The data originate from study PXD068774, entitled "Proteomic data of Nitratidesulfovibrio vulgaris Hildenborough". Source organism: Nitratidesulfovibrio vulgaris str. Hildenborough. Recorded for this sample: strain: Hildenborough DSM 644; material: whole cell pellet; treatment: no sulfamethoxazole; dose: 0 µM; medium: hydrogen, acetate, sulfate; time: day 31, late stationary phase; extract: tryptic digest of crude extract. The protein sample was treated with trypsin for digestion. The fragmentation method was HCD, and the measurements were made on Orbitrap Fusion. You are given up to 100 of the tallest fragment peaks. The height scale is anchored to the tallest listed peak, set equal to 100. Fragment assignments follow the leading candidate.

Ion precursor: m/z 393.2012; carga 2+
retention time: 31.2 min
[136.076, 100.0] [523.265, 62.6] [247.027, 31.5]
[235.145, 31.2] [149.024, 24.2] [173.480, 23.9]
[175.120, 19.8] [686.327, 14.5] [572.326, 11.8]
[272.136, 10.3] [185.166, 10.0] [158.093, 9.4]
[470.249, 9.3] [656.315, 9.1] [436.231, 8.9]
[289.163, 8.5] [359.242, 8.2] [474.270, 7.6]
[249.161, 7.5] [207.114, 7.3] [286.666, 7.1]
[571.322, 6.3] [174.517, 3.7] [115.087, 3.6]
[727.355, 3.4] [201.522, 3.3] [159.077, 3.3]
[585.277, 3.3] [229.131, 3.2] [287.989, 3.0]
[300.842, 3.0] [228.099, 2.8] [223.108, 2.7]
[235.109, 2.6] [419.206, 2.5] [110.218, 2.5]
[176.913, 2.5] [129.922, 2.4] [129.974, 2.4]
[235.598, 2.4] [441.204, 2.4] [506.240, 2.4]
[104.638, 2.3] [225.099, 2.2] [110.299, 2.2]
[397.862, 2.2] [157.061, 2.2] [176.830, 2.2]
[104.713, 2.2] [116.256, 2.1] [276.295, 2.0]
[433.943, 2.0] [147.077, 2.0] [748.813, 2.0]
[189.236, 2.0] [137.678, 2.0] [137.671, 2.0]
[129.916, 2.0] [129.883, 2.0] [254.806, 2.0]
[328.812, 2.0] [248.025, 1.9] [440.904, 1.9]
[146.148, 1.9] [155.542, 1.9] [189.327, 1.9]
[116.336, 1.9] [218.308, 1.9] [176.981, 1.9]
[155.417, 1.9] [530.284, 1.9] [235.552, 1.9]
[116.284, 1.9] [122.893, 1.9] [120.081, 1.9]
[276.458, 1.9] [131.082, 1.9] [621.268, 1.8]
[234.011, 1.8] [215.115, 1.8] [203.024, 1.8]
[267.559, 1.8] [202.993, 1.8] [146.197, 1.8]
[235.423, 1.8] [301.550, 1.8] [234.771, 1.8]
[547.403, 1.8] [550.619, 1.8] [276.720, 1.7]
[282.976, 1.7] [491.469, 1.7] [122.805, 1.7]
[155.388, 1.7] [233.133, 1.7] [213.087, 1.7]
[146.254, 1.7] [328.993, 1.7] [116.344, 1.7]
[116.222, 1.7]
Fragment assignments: y(1) +R at 175.120; y(3) +GG at 289.163; y(4) +F at 436.231; y(5) +S at 523.265; y(6) +Y at 686.327; y(1)-NH3 at 158.093; y(2)-NH3 at 215.115; y(3)-NH3 at 272.136; y(4)-NH3 at 419.206; y(5)-NH3 at 506.240; a(2) at 235.145; SF-CO internal at 207.114; SF internal at 235.109; Imm-F at 120.081; Imm-Y at 136.076
First choice: VYSFGGR (near certain, 99%)
PTMs: none
Chemical formula: C36H52N10O10
Calculated mass: 784.3868 Da
Matched intensity: 48%
Backbone bonds with an ion: 5 of 6
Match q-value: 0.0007
From protein: Transporter, putative (DVU_0766, Q72E13)
Location: 62-68